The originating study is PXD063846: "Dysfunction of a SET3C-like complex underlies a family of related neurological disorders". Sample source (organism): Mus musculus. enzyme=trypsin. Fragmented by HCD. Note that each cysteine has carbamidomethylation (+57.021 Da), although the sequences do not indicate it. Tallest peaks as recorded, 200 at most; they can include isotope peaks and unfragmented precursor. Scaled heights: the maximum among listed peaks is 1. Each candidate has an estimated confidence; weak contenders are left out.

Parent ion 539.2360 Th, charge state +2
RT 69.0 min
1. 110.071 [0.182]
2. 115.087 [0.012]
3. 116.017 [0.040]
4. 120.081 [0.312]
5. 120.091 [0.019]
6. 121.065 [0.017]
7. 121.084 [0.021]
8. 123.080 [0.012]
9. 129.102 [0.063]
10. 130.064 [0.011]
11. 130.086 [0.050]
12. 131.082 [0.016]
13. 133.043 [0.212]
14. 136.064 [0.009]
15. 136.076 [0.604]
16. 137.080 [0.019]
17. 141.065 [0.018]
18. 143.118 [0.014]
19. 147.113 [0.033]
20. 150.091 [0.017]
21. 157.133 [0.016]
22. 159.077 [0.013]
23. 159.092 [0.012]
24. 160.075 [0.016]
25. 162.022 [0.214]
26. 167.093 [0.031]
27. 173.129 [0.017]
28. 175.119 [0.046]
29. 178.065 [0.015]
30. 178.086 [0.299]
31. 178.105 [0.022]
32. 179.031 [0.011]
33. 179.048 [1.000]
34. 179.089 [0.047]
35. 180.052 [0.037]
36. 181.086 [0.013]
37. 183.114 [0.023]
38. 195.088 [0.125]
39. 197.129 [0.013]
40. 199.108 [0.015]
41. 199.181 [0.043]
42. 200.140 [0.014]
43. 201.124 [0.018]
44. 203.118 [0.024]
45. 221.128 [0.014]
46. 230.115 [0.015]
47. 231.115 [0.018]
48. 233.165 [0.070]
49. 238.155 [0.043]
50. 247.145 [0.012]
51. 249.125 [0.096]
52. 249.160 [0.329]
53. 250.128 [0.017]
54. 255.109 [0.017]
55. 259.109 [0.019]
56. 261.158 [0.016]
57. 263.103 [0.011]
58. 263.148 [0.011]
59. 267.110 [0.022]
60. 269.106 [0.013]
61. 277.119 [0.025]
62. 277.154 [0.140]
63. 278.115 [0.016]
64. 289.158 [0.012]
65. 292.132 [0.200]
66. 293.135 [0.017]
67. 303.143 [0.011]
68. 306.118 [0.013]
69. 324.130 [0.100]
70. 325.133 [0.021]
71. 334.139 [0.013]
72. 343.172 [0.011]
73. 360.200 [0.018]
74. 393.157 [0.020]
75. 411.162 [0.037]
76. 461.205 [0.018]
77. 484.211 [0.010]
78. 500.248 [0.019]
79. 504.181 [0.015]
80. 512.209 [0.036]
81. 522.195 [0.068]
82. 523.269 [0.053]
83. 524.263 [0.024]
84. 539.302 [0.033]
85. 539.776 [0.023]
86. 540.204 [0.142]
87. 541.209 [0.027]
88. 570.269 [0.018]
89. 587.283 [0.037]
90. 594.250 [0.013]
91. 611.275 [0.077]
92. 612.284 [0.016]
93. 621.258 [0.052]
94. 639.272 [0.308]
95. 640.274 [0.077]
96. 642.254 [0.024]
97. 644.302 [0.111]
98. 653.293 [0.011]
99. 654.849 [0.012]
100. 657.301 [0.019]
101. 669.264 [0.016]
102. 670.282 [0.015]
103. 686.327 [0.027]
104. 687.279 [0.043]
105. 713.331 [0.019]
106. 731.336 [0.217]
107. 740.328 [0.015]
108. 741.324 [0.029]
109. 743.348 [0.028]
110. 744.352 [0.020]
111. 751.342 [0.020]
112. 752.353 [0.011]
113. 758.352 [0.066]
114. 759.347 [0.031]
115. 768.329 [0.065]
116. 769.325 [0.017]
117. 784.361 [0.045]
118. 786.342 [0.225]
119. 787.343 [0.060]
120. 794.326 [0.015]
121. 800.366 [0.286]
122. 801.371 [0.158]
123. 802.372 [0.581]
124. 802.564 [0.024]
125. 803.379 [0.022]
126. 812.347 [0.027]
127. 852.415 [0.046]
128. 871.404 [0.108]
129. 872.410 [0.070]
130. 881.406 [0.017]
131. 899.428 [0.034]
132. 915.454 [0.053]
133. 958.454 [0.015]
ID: GHESEVFIC
Estimated probability: 99%
Modified residues: only the fixed ones; Error: -2.1 ppm; Bond coverage: 6 of 8; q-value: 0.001; Precursor neutral mass: 1076.457 Da; Specificity: one end was not made by the enzyme
Fragment assignments: 110.071 H immonium; 120.081 F immonium; 121.084 F immonium isotope; 133.043 C(cam) immonium; 167.093 a2+; 179.048 y1+; 180.052 y1+ isotope; 195.088 b2+; 292.132 y2+; 293.135 y2+ isotope; 306.118 b3-H2O+; 324.130 b3+; 325.133 b3+ isotope; 411.162 b4+; 522.195 b5-H2O+; 611.275 a6+; 612.284 a6+ isotope; 621.258 b6-H2O+; 639.272 b6+; 640.274 b6+ isotope; 758.352 a7+; 768.329 b7-H2O+; 786.342 b7+; 787.343 b7+ isotope; 899.428 b8+